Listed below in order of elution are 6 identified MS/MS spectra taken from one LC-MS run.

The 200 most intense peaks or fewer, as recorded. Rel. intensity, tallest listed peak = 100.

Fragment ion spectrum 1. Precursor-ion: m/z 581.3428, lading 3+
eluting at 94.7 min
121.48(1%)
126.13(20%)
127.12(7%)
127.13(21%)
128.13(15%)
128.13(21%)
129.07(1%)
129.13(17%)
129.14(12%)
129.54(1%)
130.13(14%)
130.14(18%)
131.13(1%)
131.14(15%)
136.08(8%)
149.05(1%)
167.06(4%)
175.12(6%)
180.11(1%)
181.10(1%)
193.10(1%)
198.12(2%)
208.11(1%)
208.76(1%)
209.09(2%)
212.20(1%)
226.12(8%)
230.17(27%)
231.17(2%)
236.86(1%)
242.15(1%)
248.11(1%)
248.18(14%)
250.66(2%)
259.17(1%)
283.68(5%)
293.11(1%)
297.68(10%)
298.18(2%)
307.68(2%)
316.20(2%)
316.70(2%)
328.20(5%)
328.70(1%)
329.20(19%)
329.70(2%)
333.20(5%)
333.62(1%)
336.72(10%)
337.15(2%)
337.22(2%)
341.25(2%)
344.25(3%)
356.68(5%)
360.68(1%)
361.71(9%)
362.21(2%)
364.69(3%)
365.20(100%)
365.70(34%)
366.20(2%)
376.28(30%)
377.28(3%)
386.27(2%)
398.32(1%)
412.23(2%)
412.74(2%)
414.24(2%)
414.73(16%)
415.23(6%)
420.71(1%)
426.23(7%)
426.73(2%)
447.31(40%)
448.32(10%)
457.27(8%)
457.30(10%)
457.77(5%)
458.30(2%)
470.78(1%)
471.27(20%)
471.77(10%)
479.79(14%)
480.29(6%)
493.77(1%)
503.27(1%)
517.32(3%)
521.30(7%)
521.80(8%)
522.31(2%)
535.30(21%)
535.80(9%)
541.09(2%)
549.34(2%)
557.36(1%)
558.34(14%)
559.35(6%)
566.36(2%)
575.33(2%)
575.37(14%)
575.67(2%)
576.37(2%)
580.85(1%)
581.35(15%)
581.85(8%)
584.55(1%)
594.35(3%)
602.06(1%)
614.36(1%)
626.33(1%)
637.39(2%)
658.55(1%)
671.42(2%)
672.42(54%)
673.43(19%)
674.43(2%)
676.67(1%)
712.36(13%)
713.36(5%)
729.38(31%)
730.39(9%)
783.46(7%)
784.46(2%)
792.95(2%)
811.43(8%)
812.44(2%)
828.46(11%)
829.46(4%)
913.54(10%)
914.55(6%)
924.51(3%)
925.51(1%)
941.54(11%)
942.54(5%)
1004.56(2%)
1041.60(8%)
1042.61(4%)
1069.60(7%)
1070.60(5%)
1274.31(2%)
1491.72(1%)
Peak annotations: y1 +K(tmt) at 376.28; y2 +A at 447.31; y3 +Q at 575.37; y4 +P at 672.42; y4^2 at 336.72; b1 +(tmt)-R at 386.27; b2^2 +N at 250.66; b3 +N at 614.36; b3^2 at 307.68; b4 +D at 729.38; b4^2 at 365.20; b5 +V at 828.46; b5^2 at 414.73; b6 +L at 941.54; b6^2 at 471.27; b7 +Q at 1069.60; b7^2 at 535.30; y3-H2O at 557.36; y3-NH3 at 558.34; y4-NH3^2 at 328.20; y5-NH3 at 783.46; b2-NH3^2 at 242.15; b4-NH3 at 712.36; b4-NH3^2 at 356.68; b5-NH3 at 811.43; b6-NH3 at 924.51; a6 at 913.54; a7 at 1041.60; prec-NH3^3 at 575.33; internal QP-CO at 198.12; internal QP at 226.12; intact tag at 230.17; tag reporter at 126.13; tag reporter at 127.12; tag reporter at 127.13; tag reporter at 128.13; tag reporter at 128.13; tag reporter at 129.13; tag reporter at 129.14; tag reporter at 130.13; tag reporter at 130.14; tag reporter at 131.13; tag reporter at 131.14; intact tag M+1 at 231.17; y4-NH3^2 M+1 at 328.70; y4^2 M+1 at 337.22; b4^2 M+1 at 365.70; b4^2 M+2 at 366.20; y1 M+1 at 377.28; b5^2 M+1 at 415.23; y2 M+1 at 448.32; b6^2 M+1 at 471.77; b7^2 M+1 at 535.80; y3-NH3 M+1 at 559.35; prec-NH3^3 M+1 at 575.67; y3 M+1 at 576.37; y4 M+1 at 673.43; y4 M+2 at 674.43; b4-NH3 M+1 at 713.36; b4 M+1 at 730.39; y5-NH3 M+1 at 784.46; b5 M+1 at 829.46; a6 M+1 at 914.55; b6 M+1 at 942.54; a7 M+1 at 1042.61; b7 M+1 at 1070.60
Best candidate: (tmt)-RNNDVLQPQAK(tmt) with an M+1 precursor, probability 99%
Bonds covered: 10 of 10

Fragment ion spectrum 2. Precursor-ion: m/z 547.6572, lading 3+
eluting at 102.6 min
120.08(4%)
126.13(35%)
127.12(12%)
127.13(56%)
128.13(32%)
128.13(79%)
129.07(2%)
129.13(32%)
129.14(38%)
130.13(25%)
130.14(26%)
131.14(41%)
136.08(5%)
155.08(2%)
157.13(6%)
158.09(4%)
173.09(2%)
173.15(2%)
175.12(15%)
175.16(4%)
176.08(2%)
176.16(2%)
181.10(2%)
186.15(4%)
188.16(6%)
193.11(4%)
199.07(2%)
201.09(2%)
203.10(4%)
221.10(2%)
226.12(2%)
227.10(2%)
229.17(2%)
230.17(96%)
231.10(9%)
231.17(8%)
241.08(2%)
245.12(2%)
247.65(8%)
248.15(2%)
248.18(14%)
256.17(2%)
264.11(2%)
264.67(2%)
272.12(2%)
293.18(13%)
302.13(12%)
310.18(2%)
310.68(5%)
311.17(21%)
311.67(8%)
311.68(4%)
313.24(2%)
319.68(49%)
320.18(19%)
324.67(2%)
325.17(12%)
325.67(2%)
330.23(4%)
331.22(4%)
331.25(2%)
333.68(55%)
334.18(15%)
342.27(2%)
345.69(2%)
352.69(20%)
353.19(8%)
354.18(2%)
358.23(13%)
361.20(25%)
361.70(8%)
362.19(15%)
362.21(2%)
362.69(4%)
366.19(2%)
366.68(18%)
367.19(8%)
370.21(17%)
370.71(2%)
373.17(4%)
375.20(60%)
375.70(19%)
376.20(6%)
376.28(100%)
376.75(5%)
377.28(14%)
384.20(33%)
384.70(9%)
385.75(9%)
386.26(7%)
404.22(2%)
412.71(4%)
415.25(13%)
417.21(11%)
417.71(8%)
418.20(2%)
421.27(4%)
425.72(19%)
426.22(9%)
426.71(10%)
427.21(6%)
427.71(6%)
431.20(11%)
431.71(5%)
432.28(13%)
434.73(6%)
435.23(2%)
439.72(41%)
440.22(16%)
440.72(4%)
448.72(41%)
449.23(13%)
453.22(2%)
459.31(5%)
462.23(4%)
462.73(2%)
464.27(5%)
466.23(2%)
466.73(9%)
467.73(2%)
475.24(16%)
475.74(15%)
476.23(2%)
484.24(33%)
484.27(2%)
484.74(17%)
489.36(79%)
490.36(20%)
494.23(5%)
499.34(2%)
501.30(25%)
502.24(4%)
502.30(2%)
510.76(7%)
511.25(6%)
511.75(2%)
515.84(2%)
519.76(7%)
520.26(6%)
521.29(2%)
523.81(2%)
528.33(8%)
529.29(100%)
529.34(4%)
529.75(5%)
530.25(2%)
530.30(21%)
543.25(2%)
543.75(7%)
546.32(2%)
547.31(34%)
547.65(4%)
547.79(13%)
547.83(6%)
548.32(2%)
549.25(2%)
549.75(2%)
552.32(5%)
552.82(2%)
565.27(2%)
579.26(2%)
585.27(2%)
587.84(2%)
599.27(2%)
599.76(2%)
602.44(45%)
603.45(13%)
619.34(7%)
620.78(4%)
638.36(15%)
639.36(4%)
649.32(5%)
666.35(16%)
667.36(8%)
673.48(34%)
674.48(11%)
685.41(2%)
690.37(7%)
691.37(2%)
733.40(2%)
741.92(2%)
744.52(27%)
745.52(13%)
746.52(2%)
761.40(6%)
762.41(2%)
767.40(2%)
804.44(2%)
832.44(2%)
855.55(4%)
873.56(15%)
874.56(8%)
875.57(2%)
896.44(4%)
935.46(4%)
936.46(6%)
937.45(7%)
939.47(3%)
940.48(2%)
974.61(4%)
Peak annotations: y1 +K(tmt) at 376.28; y2 +L at 489.36; y3 +L at 602.44; y4 +A at 673.48; y5 +A at 744.52; y6 +E at 873.56; y7 +T at 974.61; b1 +(tmt)-Q at 358.23; b2 +G at 415.25; b3 +N at 529.29; b4 +H at 666.35; b4^2 at 333.68; b5 +T at 767.40; b5^2 at 384.20; b6 +E at 896.44; b6^2 at 448.72; b7^2 +A at 484.24; b8^2 +A at 519.76; y6-H2O at 855.55; b4-NH3 at 649.32; b4-H2O^2 at 324.67; b4-NH3^2 at 325.17; b5-H2O^2 at 375.20; b6-H2O^2 at 439.72; b7-H2O^2 at 475.24; b8-H2O^2 at 510.76; a1 at 330.23; a3 at 501.30; a4 at 638.36; internal EA-CO at 173.09; internal EA at 201.09; internal TE-CO at 203.10; internal TE at 231.10; internal AAL at 256.17; internal EAA at 272.12; internal TEA at 302.13; internal TEAA at 373.17; intact tag at 230.17; tag reporter at 126.13; tag reporter at 127.12; tag reporter at 127.13; tag reporter at 128.13; tag reporter at 128.13; tag reporter at 129.13; tag reporter at 129.14; tag reporter at 130.13; tag reporter at 130.14; tag reporter at 131.14; intact tag M+1 at 231.17; b4-NH3^2 M+1 at 325.67; b4^2 M+1 at 334.18; b5-H2O^2 M+1 at 375.70; y1 M+1 at 377.28; b5^2 M+1 at 384.70; b6-H2O^2 M+1 at 440.22; b6-H2O^2 M+2 at 440.72; b6^2 M+1 at 449.23; b7-H2O^2 M+1 at 475.74; b7-H2O^2 M+2 at 476.23; b7^2 M+1 at 484.74; y2 M+1 at 490.36; a3 M+1 at 502.30; b8-H2O^2 M+1 at 511.25; b8^2 M+1 at 520.26; y3 M+1 at 603.45; a4 M+1 at 639.36; b4 M+1 at 667.36; y4 M+1 at 674.48; y5 M+1 at 745.52; y5 M+2 at 746.52; y6 M+1 at 874.56
Best candidate: (tmt)-QGNHTEAALLK(tmt) with an M+1 precursor, probability 99%
Bonds covered: 10 of 10

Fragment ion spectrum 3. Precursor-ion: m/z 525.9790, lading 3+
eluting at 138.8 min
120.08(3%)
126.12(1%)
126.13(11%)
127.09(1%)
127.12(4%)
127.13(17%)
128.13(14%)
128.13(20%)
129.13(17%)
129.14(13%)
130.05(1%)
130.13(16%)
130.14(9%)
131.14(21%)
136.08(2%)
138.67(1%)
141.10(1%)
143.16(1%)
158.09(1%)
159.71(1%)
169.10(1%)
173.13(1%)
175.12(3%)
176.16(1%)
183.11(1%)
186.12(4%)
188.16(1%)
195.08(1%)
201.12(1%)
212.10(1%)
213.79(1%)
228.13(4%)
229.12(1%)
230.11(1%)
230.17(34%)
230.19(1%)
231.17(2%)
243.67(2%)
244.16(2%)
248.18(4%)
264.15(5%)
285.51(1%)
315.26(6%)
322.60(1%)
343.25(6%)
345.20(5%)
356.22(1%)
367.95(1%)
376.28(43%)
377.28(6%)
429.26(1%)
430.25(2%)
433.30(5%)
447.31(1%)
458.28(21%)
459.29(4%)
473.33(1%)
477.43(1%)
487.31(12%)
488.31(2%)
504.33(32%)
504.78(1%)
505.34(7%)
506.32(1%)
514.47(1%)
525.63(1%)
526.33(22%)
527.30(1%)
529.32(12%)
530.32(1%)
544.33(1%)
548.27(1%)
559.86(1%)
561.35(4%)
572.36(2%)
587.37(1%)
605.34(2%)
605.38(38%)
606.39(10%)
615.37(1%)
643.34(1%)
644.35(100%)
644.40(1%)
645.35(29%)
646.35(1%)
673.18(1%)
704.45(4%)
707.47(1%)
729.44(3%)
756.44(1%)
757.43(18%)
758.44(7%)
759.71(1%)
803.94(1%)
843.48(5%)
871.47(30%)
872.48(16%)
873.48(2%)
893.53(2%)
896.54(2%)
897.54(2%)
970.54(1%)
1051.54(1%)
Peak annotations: y1 +K(tmt) at 376.28; y2 +Q at 504.33; y3 +T at 605.38; y4 +V at 704.45; b1 +(tmt)-I at 343.25; b2 +D at 458.28; b3 +A at 529.32; b4 +D at 644.35; b5 +I at 757.43; b6 +N at 871.47; b7 +V at 970.54; y2-NH3 at 487.31; y2-NH3^2 at 244.16; y3-H2O at 587.37; a1 at 315.26; a5 at 729.44; a6 at 843.48; internal VT-CO at 173.13; internal VT-H2O at 183.11; internal VT at 201.12; internal TQ-H2O at 212.10; internal IN at 228.13; internal DI at 229.12; internal TQ at 230.11; intact tag at 230.17; tag reporter at 126.12; tag reporter at 126.13; tag reporter at 127.12; tag reporter at 127.13; tag reporter at 128.13; tag reporter at 128.13; tag reporter at 129.13; tag reporter at 129.14; tag reporter at 130.13; tag reporter at 130.14; tag reporter at 131.14; intact tag M+1 at 231.17; y1 M+1 at 377.28; b2 M+1 at 459.29; y2-NH3 M+1 at 488.31; y2 M+1 at 505.34; b3 M+1 at 530.32; y3 M+1 at 606.39; b4 M+1 at 645.35; b4 M+2 at 646.35; b5 M+1 at 758.44; b6 M+1 at 872.48; b6 M+2 at 873.48
Best candidate: (tmt)-IDADINVTQK(tmt) with an M+1 precursor, probability 99%
Bonds covered: 9 of 9

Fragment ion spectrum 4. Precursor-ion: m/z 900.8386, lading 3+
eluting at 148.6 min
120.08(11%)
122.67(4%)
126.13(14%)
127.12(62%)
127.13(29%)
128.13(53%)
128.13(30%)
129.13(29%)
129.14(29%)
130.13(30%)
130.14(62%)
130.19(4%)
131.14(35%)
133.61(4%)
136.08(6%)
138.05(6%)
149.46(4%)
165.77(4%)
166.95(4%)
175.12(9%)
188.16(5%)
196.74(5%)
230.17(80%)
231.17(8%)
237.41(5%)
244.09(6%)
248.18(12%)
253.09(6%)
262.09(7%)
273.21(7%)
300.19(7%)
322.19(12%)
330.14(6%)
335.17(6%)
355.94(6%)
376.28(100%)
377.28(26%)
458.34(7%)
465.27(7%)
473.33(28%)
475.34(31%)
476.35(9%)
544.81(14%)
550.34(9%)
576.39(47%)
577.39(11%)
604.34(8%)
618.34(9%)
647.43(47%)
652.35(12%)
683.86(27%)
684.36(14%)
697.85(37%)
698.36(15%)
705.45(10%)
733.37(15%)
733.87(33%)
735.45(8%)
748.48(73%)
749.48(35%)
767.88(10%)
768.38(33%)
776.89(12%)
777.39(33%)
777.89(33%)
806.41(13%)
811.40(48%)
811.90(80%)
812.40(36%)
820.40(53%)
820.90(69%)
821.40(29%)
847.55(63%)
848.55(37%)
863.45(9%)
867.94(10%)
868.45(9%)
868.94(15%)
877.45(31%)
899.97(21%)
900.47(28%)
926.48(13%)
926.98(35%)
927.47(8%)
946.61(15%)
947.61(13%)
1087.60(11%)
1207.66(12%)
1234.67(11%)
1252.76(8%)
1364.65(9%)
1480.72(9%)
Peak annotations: y1 +K(tmt) at 376.28; y2 +V at 475.34; y3 +T at 576.39; y4 +A at 647.43; y5 +T at 748.48; y6 +V at 847.55; y7 +V at 946.61; b8 at 1087.60; b9 +F at 1234.67; b10^2 +C(cam) at 697.85; b11^2 +A at 733.37; b12^2 +S at 776.89; b13^2 +S at 820.40; b15^2 +LV at 926.48; b12-H2O^2 at 767.88; b13-H2O^2 at 811.40; b14-H2O^2 at 867.94; internal SLV at 300.19; internal QSN at 330.14; imm(F) at 120.08; intact tag at 230.17; tag reporter at 126.13; tag reporter at 127.12; tag reporter at 127.13; tag reporter at 128.13; tag reporter at 128.13; tag reporter at 129.13; tag reporter at 129.14; tag reporter at 130.13; tag reporter at 130.14; tag reporter at 131.14; intact tag M+1 at 231.17; y1 M+1 at 377.28; y2 M+1 at 476.35; y3 M+1 at 577.39; b10^2 M+1 at 698.36; b11^2 M+1 at 733.87; y5 M+1 at 749.48; b12-H2O^2 M+1 at 768.38; b12^2 M+1 at 777.39; b12^2 M+2 at 777.89; b13-H2O^2 M+1 at 811.90; b13-H2O^2 M+2 at 812.40; b13^2 M+1 at 820.90; b13^2 M+2 at 821.40; y6 M+1 at 848.55; b15^2 M+1 at 926.98; b15^2 M+2 at 927.47; y7 M+1 at 947.61
Best candidate: (tmt)-RTGTLQSNFC(cam)ASSLVVTATVK(tmt) with an M+2 precursor, probability 99%
Bonds covered: 13 of 20

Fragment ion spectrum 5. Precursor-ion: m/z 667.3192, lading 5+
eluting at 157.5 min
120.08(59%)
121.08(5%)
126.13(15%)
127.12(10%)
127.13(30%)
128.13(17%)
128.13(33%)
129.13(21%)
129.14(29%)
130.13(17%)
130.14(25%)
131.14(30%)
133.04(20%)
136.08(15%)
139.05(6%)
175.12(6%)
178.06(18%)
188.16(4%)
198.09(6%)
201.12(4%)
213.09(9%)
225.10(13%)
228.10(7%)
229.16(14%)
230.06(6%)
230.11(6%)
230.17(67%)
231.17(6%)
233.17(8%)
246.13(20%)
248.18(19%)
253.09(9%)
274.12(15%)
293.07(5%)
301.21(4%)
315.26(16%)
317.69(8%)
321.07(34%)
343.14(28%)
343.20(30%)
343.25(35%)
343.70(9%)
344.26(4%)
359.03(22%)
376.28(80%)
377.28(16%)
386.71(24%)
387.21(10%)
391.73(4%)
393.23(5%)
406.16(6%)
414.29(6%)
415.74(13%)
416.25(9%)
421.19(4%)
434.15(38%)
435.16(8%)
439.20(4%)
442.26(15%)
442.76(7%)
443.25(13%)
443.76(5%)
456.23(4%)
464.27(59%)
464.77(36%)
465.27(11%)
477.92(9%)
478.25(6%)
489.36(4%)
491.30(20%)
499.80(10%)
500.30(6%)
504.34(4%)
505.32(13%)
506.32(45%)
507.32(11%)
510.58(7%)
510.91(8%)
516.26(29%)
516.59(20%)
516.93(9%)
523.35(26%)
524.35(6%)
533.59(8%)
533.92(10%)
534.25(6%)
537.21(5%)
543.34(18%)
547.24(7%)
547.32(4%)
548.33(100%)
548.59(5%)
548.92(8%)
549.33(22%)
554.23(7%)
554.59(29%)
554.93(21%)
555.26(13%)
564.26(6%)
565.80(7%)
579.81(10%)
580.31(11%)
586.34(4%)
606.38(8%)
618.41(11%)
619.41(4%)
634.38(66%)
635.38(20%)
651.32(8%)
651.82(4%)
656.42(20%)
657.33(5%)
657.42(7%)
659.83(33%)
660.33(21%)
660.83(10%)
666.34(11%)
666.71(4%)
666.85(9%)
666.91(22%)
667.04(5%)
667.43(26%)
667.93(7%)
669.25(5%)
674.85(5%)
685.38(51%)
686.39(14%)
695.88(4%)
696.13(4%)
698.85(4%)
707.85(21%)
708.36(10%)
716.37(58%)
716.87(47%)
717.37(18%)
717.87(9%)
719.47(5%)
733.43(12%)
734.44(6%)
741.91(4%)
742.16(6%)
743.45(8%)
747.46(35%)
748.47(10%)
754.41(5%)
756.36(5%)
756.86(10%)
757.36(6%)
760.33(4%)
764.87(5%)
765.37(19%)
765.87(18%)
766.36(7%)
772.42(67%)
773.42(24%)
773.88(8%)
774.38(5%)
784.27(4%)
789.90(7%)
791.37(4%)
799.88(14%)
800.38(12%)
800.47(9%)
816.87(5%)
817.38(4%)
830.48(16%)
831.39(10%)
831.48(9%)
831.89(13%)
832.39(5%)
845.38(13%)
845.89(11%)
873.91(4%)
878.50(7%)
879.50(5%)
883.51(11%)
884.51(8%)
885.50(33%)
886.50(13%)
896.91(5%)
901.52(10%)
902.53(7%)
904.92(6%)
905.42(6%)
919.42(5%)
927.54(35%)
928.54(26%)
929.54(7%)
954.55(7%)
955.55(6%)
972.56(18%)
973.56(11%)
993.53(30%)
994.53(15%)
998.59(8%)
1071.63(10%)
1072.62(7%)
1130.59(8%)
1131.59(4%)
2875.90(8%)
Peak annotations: y1 +K(tmt) at 376.28; y2 +D at 491.30; y3 +G at 548.33; y4 +H at 685.38; y4^2 at 343.20; y5 +S at 772.42; y5^2 at 386.71; y6 +L at 885.50; y6^2 at 443.25; y7 +I at 998.59; y7^2 at 499.80; y8^2 +C(cam) at 579.81; y9^2 +C(cam) at 659.83; y10^2 +I at 716.37; y10^3 at 477.92; y11^2 +F at 789.90; b1 +(tmt)-I at 343.25; b2 +Y at 506.32; b3 +Q at 634.38; b4 +L at 747.46; b5 +M at 878.50; b6 +D at 993.53; b7 +H at 1130.59; b7^2 at 565.80; y5-H2O at 754.41; y9-NH3^2 at 651.32; y10-NH3^2 at 707.85; b9-H2O^2 at 657.33; a1 at 315.26; a3 at 606.38; a4 at 719.47; internal LS at 201.12; internal HS at 225.10; internal IC(cam)-CO at 246.13; internal DH at 253.09; internal IC(cam) at 274.12; internal C(cam)C(cam)-CO at 293.07; internal C(cam)C(cam) at 321.07; internal C(cam)FI at 421.19; internal IC(cam)C(cam) at 434.15; internal IC(cam)C(cam)I at 547.24; imm(F) at 120.08; imm(C(cam)) at 133.04; imm(Y) at 136.08; intact tag at 230.17; tag reporter at 126.13; tag reporter at 127.12; tag reporter at 127.13; tag reporter at 128.13; tag reporter at 128.13; tag reporter at 129.13; tag reporter at 129.14; tag reporter at 130.13; tag reporter at 130.14; tag reporter at 131.14; imm(F) M+1 at 121.08; intact tag M+1 at 231.17; y4^2 M+1 at 343.70; b1 M+1 at 344.26; y1 M+1 at 377.28; y5^2 M+1 at 387.21; internal IC(cam)C(cam) M+1 at 435.16; y6^2 M+1 at 443.76; y10^3 M+1 at 478.25; y7^2 M+1 at 500.30; b2 M+1 at 507.32; y3 M+1 at 549.33; y8^2 M+1 at 580.31; b3 M+1 at 635.38; y9-NH3^2 M+1 at 651.82; y9^2 M+1 at 660.33; y9^2 M+2 at 660.83; y4 M+1 at 686.39; y10-NH3^2 M+1 at 708.36; y10^2 M+1 at 716.87; y10^2 M+2 at 717.37; y10^2 M+3 at 717.87; b4 M+1 at 748.47; y5 M+1 at 773.42; b5 M+1 at 879.50; y6 M+1 at 886.50; b6 M+1 at 994.53; b7 M+1 at 1131.59
Best candidate: (tmt)-IYQLMDHSNM(ox)DC(cam)FIC(cam)C(cam)ILSHGDK(tmt) with an M+1 precursor, probability 85%
Bonds covered: 18 of 22

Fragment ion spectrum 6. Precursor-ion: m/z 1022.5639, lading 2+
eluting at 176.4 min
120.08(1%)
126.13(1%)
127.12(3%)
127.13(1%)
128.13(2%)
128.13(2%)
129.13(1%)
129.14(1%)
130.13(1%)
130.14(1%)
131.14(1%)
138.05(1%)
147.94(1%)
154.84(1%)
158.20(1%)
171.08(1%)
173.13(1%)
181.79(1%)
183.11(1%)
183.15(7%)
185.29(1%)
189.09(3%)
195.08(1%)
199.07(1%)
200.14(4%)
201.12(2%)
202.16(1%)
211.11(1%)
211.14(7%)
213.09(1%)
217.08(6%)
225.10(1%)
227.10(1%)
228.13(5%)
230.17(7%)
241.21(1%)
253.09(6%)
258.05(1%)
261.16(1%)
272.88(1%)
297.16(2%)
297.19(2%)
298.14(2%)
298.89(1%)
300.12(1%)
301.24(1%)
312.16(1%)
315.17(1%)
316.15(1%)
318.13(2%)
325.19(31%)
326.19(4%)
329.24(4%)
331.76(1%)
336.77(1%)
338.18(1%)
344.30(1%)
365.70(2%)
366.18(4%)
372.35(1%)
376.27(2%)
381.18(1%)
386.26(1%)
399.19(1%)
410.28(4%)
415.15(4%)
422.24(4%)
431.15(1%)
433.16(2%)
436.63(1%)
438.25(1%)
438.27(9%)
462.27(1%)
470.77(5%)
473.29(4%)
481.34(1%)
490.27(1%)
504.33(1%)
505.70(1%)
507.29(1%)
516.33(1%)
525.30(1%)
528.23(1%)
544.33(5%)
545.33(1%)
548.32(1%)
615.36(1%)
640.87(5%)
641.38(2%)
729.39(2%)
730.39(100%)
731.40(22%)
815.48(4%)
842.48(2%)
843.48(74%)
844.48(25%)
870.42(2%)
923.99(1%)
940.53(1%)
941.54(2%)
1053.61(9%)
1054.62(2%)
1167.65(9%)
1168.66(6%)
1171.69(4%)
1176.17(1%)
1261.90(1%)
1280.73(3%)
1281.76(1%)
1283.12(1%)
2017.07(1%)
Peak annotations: b1 +(tmt)-V at 329.24; b2 +G at 386.26; b3 +S at 473.29; b4 +A at 544.33; b5 +A at 615.36; b6 +D at 730.39; b7 +I at 843.48; b8 +P at 940.53; b9 +I at 1053.61; b10 +N at 1167.65; b11 +I at 1280.73; y2-H2O at 201.12; a1 at 301.24; a4 at 516.33; a7 at 815.48; internal IP-CO at 183.15; internal SE-CO at 189.09; internal SE-H2O at 199.07; internal IN-CO at 200.14; internal IP at 211.14; internal SE at 217.08; internal IN at 228.13; internal NIS-H2O at 297.16; internal DLS-H2O at 298.14; internal SET-H2O at 300.12; internal NIS at 315.17; internal DLS at 316.15; internal SET at 318.13; internal PIN at 325.19; internal SETD at 433.16; internal IPIN at 438.27; internal PINIS at 525.30; intact tag at 230.17; tag reporter at 126.13; tag reporter at 127.12; tag reporter at 127.13; tag reporter at 128.13; tag reporter at 128.13; tag reporter at 129.13; tag reporter at 129.14; tag reporter at 130.13; tag reporter at 130.14; tag reporter at 131.14; internal PIN M+1 at 326.19; b4 M+1 at 545.33; b6 M+1 at 731.40; b7 M+1 at 844.48; b9 M+1 at 1054.62; b10 M+1 at 1168.66
Best candidate: (tmt)-VGSAADIPINISETDLSL, probability 90%
Precursor mass error: +9.5 ppm | Bonds covered: 11 of 17

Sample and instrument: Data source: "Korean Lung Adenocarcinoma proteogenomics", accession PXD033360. Sample from Homo sapiens. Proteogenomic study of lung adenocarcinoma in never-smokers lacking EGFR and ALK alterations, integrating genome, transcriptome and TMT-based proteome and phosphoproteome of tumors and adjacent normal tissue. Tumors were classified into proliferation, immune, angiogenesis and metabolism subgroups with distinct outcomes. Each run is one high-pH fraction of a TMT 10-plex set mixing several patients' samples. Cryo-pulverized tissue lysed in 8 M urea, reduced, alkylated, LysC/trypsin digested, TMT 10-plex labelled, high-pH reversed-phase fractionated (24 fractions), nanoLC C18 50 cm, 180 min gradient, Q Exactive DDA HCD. Protein digestion was performed with trypsin. Instrument and fragmentation method: Q Exactive, HCD.